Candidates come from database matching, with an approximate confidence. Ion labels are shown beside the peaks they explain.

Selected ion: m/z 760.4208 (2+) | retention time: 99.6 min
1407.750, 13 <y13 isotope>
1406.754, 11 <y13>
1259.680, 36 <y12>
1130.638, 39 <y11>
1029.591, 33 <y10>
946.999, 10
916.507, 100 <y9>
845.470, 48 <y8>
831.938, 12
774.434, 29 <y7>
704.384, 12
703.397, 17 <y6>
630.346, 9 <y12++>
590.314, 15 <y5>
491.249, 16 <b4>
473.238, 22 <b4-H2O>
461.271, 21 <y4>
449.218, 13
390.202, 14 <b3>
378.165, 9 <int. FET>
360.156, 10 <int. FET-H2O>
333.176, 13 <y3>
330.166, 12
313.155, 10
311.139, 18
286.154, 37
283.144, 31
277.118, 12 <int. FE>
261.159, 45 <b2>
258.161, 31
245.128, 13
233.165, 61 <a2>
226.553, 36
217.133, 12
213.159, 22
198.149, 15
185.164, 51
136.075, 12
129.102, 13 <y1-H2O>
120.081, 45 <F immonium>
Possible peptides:
- LFETIAAALEKGEK (0.99)
Monoisotopic mass: 1518.8294 Da; Mass error: -1.5 ppm; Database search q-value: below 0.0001; Protein match: Bacterial nucleoid DNA-binding protein (Ferpe_0009, H9U9H9); Position in protein: 28-41; Cleavage: one end was not made by the enzyme; Stretches of unproven order: G12-K14

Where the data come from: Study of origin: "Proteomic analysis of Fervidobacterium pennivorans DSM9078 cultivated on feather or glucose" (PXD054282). Biological source: Fervidobacterium pennivorans DSM 9078. Recorded for this sample: strain: DSM 9078; genome: CP003260. Protein digestion was performed with trypsin. The data come from Orbitrap Exploris 480.